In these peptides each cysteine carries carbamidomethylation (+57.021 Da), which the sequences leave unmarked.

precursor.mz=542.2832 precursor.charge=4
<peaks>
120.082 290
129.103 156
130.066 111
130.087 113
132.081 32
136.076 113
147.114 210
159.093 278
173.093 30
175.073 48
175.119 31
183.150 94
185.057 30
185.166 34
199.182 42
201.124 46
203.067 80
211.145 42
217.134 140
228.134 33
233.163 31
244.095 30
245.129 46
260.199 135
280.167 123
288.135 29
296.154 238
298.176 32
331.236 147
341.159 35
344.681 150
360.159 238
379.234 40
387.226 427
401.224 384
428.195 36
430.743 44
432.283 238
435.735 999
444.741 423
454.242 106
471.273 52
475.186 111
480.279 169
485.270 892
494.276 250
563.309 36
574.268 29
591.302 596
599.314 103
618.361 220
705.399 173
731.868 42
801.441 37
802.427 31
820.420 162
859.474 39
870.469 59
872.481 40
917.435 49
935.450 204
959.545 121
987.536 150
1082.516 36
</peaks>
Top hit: RAPEHPISVPFDDSWTALK - 0.99
Share of listed intensity explained: 84% | Backbone bonds with an ion: 15 of 18 | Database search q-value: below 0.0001 | Precursor neutral mass: 2165.104 Da
Matched peaks: 147.114: y1 | 260.199: y2 | 331.236: y3 | 432.283: y4 | 618.361: y5 | 705.399: y6 | 820.420: y7 | 935.450: y8 | 1082.516: y9 | 454.242: b4 | 591.302: b5 | 296.154: b5²⁺ | 344.681: b6²⁺ | 801.441: b7 | 401.224: b7²⁺ | 444.741: b8²⁺ | 987.536: b9 | 494.276: b9²⁺ | 129.103: y1-H2O | 130.087: y1-NH3 | 917.435: y8-H2O | 574.268: b5-NH3 | 870.469: b8-H2O | 435.735: b8-H2O²⁺ | 485.270: b9-H2O²⁺ | 563.309: a5 | 959.545: a9 | 173.093: int TA | 175.073: int DS-CO | 183.150: int PI-CO | 185.057: int DS-H2O | 201.124: int IS | 203.067: int DS | 211.145: int PI | 217.134: int PF-CO | 245.129: int PF | 280.167: int PIS-H2O | 288.135: int WT | 298.176: int PIS | 360.159: int PFD | 475.186: int PFDD | 120.082: imm. F | 159.093: imm. W

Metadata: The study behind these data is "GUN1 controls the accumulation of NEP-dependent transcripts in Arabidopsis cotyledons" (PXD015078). Species of origin: Arabidopsis thaliana. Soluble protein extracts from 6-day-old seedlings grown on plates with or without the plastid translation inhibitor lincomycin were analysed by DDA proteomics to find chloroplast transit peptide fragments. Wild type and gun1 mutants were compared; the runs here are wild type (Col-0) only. Sample details: strain: Col-0; genotype: wild type; material: seedlings (cotyledons); treatment: lincomycin; time: 6 days after sowing; extract: soluble protein fraction. Protease: trypsin. Run on Q Exactive.